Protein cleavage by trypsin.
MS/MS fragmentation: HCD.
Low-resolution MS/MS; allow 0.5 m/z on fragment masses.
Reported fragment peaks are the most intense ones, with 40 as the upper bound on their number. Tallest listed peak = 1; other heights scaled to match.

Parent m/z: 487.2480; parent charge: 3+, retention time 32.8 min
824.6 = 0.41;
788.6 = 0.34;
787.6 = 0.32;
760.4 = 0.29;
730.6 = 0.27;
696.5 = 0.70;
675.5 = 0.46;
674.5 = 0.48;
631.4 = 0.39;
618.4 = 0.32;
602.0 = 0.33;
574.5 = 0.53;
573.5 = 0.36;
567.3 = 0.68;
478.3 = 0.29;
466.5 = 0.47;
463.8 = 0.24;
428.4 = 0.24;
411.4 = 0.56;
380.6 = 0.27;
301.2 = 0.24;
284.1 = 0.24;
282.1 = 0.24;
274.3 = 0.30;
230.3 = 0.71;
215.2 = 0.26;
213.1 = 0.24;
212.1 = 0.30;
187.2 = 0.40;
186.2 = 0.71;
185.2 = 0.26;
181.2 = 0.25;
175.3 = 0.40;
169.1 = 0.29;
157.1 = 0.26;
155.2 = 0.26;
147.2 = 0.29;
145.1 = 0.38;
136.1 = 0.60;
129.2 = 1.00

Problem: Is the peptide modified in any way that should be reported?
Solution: No.

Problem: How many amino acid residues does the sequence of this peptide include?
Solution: It has 14 residues.

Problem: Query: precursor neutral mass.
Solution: Take the m/z, subtract 1.00728, multiply what remains by 3, and you get 1458.722 Da.

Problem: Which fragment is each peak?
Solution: 129.2: a2, 230.3: a3, 696.5: y6, 567.3: y5, 136.1: imm. Y, 411.4: y3, 824.6: y7, 175.3: y1, 602.0: y11^2, 274.3: y2, 157.1: b2, 301.2: a4

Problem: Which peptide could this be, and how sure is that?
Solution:
  VGTAGSYQEGVHVR (prob. 99%)

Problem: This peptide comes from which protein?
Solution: Uridine phosphorylase (DR_2166, Q9RSF8), residues 154 to 167.

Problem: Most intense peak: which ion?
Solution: mz=129.2; ion=a2; description=the first 2 residues (VG), charge 1+, minus CO

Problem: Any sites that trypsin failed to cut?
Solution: No, none.

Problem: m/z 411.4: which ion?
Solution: It is y3 at m/z 411.4: the last 3 residues (HVR), charge 1+.